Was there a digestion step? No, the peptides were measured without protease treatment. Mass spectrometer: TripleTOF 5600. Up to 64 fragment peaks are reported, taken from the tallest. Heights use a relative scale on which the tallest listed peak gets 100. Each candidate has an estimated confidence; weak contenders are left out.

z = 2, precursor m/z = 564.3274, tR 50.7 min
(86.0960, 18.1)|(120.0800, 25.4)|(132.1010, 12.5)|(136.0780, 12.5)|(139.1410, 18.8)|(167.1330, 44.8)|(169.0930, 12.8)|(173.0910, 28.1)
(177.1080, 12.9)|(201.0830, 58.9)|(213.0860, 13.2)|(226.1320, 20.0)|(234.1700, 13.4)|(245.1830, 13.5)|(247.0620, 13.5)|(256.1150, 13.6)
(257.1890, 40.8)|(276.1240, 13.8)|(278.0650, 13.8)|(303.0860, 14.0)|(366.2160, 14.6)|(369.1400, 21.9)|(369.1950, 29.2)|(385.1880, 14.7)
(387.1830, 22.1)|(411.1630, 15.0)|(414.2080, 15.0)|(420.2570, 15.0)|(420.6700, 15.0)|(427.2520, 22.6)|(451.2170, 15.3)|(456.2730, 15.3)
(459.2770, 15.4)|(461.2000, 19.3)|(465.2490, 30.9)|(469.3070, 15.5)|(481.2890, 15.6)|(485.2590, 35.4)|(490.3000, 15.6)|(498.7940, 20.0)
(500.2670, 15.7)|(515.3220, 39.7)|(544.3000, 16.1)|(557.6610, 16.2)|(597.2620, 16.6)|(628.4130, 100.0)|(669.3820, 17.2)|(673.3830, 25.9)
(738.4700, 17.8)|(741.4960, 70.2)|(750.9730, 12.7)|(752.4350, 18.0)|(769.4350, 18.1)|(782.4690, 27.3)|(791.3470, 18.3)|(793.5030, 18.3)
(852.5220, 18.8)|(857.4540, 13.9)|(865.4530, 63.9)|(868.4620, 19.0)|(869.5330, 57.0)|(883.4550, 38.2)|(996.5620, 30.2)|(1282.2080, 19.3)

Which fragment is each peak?
| m/z | ion |
|---|---|
| 132.10 | y1 |
| 245.18 | y2 |
| 515.32 | y4 |
| 628.41 | y5 |
| 741.50 | y6 |
| 769.44 | b6 |
| 883.46 | b7 |
| 996.56 | b8 |
| 852.52 | y7-NH3 |
| 369.14 | b3-H2O |
| 865.45 | b7-H2O |
| 86.10 | L/I immonium |

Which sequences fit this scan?
EEQILRNII (prob. 99%)

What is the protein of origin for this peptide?
Tetratricopeptide repeat protein 17 (TTC17, Q96AE7), residues 387 to 395.

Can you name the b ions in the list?
b6, b7 and b8.

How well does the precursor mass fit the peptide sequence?
Theory gives m/z 564.3246; the error is then +5.0 ppm.